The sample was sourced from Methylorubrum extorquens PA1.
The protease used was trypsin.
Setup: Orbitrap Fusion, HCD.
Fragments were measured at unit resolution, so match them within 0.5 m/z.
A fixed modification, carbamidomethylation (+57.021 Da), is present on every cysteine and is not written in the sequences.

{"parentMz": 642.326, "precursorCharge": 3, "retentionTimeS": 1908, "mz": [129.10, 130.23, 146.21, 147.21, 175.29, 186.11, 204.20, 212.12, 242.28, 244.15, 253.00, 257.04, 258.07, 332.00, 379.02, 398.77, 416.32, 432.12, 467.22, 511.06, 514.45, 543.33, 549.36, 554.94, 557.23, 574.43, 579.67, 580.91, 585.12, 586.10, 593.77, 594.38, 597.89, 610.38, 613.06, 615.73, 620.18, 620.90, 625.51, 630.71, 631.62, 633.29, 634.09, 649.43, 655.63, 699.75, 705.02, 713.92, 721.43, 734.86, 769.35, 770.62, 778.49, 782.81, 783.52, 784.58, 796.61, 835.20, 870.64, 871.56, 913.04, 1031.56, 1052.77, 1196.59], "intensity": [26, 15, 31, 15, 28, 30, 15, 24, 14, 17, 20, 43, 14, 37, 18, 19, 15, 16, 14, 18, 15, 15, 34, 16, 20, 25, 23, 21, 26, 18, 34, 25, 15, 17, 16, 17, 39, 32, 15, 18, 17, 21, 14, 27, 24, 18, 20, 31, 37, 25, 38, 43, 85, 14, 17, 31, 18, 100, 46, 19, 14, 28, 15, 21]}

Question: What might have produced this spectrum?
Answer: ANAEAASKTDIGWGHQIR
ID confidence: 99%

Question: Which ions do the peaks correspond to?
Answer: 175.29 [y(1)] | 186.11 [b(2)] | 257.04 [b(3)] | 398.77 [y(6)++] | 416.32 [y(3)] | 610.38 [y(5)] | 649.43 [b(13)-H2O++] | 699.75 [y(12)++] | 734.86 [y(13)++] | 770.62 [y(14)++] | 778.49 [y(6)-H2O] | 796.61 [y(6)] | 835.20 [y(15)++] | 870.64 [y(16)++]